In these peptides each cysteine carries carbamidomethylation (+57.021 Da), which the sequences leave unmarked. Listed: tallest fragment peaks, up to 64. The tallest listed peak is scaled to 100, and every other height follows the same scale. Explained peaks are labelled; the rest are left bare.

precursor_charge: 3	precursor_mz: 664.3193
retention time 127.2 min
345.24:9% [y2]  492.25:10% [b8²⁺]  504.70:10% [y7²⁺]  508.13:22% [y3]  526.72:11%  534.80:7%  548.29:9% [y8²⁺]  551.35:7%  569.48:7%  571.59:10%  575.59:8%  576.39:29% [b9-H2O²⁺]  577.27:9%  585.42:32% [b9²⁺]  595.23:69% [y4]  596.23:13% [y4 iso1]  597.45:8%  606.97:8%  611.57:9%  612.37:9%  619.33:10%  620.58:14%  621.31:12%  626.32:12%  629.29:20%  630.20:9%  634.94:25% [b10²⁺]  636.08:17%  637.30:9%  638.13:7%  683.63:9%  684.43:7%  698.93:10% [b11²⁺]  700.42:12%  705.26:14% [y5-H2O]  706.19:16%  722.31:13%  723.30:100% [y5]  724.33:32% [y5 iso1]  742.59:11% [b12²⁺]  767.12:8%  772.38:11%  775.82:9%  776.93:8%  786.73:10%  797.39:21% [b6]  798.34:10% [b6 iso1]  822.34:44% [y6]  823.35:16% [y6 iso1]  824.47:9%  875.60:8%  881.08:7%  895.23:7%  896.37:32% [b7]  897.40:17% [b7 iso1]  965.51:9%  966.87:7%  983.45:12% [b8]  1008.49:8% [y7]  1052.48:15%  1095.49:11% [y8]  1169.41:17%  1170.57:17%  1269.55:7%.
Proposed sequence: TR[+10.0083]DDWLVSWVQSYCR[+10.0083]
Posterior probability: 99%
Competing matches: none found
Modified residues: a heavy SILAC label on R2 and a heavy SILAC label on R15 | Error: +4.5 ppm | Backbone bonds with an ion: 8 of 14 | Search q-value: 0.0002 | Protein match: DNA-dependent protein kinase catalytic subunit (PRKDC, P78527) | Position in protein: 3268-3282 | Organism: Homo sapiens | Order not shown by the fragments: T1-L6, C14-R15

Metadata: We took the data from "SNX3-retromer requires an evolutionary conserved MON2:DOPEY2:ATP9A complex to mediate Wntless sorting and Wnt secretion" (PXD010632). The specimen is from Homo sapiens. Sample conditions: strain: RPE-1; material: cell lysate; extract: GFP nanotrap immunoprecipitation; silac channels: GFP (light), GFP-SNX3 (medium), GFP-SNX12 (heavy). Proteins were digested with trypsin. Acquired on LTQ Orbitrap Velos with CID. Expect fragment mass errors of up to 0.5 m/z.